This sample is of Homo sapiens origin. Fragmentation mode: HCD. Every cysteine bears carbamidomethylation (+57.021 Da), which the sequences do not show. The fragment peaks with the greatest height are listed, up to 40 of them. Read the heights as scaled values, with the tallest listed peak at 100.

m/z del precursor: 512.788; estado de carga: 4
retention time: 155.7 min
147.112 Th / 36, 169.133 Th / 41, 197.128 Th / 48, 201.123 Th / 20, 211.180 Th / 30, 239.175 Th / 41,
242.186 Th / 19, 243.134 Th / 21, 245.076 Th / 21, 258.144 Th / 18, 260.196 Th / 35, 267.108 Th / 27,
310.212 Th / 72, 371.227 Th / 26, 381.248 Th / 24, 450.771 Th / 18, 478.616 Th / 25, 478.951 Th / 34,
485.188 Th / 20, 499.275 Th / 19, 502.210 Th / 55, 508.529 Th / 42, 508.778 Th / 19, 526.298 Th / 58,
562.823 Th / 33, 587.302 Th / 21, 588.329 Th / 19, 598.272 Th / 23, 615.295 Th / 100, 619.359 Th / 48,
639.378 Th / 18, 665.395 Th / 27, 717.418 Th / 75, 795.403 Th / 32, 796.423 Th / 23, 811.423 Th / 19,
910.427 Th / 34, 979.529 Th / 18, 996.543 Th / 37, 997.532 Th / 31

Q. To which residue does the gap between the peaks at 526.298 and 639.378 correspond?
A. Gap 113.080: leucine or isoleucine (L/I), residue mass 113.084.

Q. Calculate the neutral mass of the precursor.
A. Subtract 1.00728 from the m/z and multiply the result by 4: 2047.123 Da.

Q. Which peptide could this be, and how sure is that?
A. KEDEIPVLKDELIHELK
Reliability: secure

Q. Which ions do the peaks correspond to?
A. 147.112 = y_1; 260.196 = y_2; 526.298 = y_4; 639.378 = y_5; 996.543 = y_8; 562.823 = y_9^2; 619.359 = y_10^2; 717.418 = y_12^2; 478.616 = y_12^3; 258.144 = b_2; 502.210 = b_4; 615.295 = b_5; 811.423 = b_7; 242.186 = y_2-18; 371.227 = y_3-18; 485.188 = b_4-17; 598.272 = b_5-17; 587.302 = a_5; 508.529 = precursor-17^4; 169.133 = int. PV-28; 197.128 = int. PV; 243.134 = int. EI; 245.076 = int. ED; 267.108 = int. HE; 310.212 = int. IPV; 478.951 = y_12^3 iso1; 508.778 = precursor-17^4 iso1